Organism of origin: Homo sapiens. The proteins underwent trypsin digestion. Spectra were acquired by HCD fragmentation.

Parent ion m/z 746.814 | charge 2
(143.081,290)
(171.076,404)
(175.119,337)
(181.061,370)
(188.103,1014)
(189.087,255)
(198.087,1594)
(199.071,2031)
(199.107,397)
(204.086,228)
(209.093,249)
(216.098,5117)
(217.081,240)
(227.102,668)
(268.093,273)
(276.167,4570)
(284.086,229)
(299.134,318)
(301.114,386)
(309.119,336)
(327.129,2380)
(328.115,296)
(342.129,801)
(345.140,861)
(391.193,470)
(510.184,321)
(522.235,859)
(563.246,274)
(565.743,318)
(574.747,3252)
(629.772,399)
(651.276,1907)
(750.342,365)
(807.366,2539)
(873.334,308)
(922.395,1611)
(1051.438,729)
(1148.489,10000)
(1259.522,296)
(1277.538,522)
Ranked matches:
- NTQ[Deamidated]PEDGVEMDTR (0.99)
Formula: C58H93N17O27S | Matched intensity: 91% | Residues whose order the peaks leave open: N1-T2
Marked peaks: 175.119 (y1 +R) | 276.167 (y2 +T) | 391.193 (y3 +D) | 522.235 (y4 +M) | 651.276 (y5 +E) | 750.342 (y6 +V) | 807.366 (y7 +G) | 922.395 (y8 +D) | 1051.438 (y9 +E) | 1148.489 (y10 +P) | 574.747 (y10²⁺) | 1277.538 (y11 +Q[Deamidated]) | 216.098 (b2 +NT) | 345.140 (b3 +Q[Deamidated]) | 565.743 (y10-H2O²⁺) | 1259.522 (y11-H2O) | 198.087 (b2-H2O) | 199.071 (b2-NH3) | 327.129 (b3-H2O) | 328.115 (b3-NH3) | 188.103 (a2) | 189.087 (DT-CO internal) | 199.107 (Q[Deamidated]P-CO internal) | 217.081 (DT internal) | 227.102 (Q[Deamidated]P internal) | 342.129 (PED internal)